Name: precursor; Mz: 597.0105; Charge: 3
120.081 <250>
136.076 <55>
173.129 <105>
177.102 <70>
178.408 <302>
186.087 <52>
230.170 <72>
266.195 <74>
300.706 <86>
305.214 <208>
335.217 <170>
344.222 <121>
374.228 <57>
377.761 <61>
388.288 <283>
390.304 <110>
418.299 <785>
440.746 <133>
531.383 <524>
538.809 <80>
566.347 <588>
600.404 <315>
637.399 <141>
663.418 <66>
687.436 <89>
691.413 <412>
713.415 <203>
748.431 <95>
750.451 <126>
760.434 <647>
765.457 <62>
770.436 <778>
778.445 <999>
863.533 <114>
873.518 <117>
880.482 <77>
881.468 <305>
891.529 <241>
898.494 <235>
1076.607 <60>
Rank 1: (+304.21)-ILC(+57.02)SIQGFK(+304.21)D (99%)
Modifications: a TMTpro tag on the N-terminus, carbamidomethylation on C3 and a TMTpro tag on K9 | Precursor error: -0.2 ppm | Explained intensity: 78% | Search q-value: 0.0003 | Protein's organism: Homo sapiens | Order taken from the database: K9-D10
Annotation: 566.347 y2, 713.415 y3, 770.436 y4, 898.494 y5, 418.299 b1, 531.383 b2, 691.413 b3, 778.445 b4, 891.529 b5, 1076.607 b7, 880.482 y5-H2O, 881.468 y5-NH3, 440.746 y5-H2O 2+, 760.434 b4-H2O, 873.518 b5-H2O, 390.304 a1, 663.418 a3, 750.451 a4, 863.533 a5, 186.087 internal QG, 637.399 internal GFK(+304.21), 765.457 internal QGFK(+304.21), 120.081 imm F, 305.214 intact tag

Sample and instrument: Sample: Homo sapiens. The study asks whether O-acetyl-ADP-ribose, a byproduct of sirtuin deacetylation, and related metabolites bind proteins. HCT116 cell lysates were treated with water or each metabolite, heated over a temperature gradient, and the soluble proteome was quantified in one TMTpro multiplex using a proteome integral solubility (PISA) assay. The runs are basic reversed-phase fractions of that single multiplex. Sample conditions: strain: HCT116; material: cell lysate; extract: soluble fraction after 48-58 °C heat gradient; multiplexed treatments: water control, O-acetyl-ADP-ribose, ADP-ribose, nicotinamide, NAD, AMP (1 mM each). Proteolysis: trypsin. The instrument in this experiment was Orbitrap Fusion Lumos; ions were fragmented by HCD.